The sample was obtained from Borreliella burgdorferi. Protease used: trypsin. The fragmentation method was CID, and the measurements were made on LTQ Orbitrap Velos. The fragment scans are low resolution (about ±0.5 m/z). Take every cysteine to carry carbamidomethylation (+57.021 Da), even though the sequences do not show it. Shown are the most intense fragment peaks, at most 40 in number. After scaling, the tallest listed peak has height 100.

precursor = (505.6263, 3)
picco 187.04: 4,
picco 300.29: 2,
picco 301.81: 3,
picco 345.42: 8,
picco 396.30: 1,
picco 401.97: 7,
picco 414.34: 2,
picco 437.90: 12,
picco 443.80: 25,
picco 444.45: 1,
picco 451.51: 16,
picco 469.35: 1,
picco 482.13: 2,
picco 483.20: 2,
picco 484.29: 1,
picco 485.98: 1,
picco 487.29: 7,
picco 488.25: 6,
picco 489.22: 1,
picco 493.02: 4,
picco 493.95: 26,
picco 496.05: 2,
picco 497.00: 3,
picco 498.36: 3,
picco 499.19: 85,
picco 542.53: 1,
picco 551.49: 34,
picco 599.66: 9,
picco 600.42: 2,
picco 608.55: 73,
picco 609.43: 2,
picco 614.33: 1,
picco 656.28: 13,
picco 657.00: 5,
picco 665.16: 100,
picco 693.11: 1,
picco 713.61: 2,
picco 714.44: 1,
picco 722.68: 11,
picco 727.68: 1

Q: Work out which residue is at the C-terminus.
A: Arginine [R].

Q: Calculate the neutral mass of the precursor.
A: M = (m/z − 1.00728) × 3 = 1513.857 Da.

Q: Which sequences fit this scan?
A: ADINSLVLSGRLTR (high, 99%)

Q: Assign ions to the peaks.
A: 187.04 = b2, 300.29 = b3, 301.81 = y5++, 345.42 = y6++, 401.97 = y7++, 443.80 = y12+++, 451.51 = y8++, 551.49 = y10++, 599.66 = y11-H2O++, 608.55 = y11++, 656.28 = y12-H2O++ or y12-NH3++, 665.16 = y12++, 722.68 = y13++

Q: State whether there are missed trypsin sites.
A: The sequence shows 1: after R11.